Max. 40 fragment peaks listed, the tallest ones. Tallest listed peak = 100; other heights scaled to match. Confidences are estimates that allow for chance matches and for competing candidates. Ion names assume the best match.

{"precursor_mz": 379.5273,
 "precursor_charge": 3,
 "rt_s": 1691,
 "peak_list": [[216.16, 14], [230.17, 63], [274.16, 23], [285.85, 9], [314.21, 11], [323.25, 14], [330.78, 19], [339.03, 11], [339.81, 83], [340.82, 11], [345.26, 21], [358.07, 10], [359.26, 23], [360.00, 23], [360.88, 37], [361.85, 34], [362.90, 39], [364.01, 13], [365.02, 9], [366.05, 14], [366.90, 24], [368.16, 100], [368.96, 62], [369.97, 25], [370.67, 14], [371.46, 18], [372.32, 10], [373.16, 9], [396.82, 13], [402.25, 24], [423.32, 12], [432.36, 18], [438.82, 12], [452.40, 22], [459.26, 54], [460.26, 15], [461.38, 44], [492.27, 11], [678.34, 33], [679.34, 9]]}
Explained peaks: 274.16 (y(2)); 345.26 (y(3)); 402.25 (y(4)); 459.26 (y(5)); 230.17 (y(5)^2+); 323.25 (y(7)^2+); 461.38 (y(9)^2+); 216.16 (b(2)); 492.27 (b(4)); 678.34 (b(6)); 339.81 (b(6)^2+); 368.16 (b(7)^2+); 396.82 (b(8)^2+); 432.36 (b(9)^2+); 330.78 (b(6)-18^2+); 423.32 (b(9)-18^2+); 460.26 (y(5) isotope); 679.34 (b(6) isotope)
Ranked matches:
* SKFEGEGGAVR: 99%
PTMs: none
Calculated mass: 1135.5622 Da
Precursor error: -1.9 ppm
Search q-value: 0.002
From protein: Enolase (eno, Q8RP81)
Position in protein: 260-270
Measured neutral mass: 1135.560 Da
Peptide ends: one end was not made by the enzyme
Residues whose order the peaks leave open: S1-K2, F3-E4, G5-E6, V10-R11

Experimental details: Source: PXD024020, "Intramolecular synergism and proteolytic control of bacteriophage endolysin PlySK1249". Species in the dataset: Streptococcus agalactiae FSL S3-026 and Streptococcus dysgalactiae subsp. equisimilis SK1249. Peptidoglycan digests were filtered (5 kDa) and C18-desalted; gel bands and FASP-digested fractions were trypsin-digested. Nano-LC C18 reversed phase, data-dependent HCD on Q Exactive Plus or Orbitrap Fusion. The digest was prepared with trypsin. Expect fragment mass errors of up to 0.5 m/z.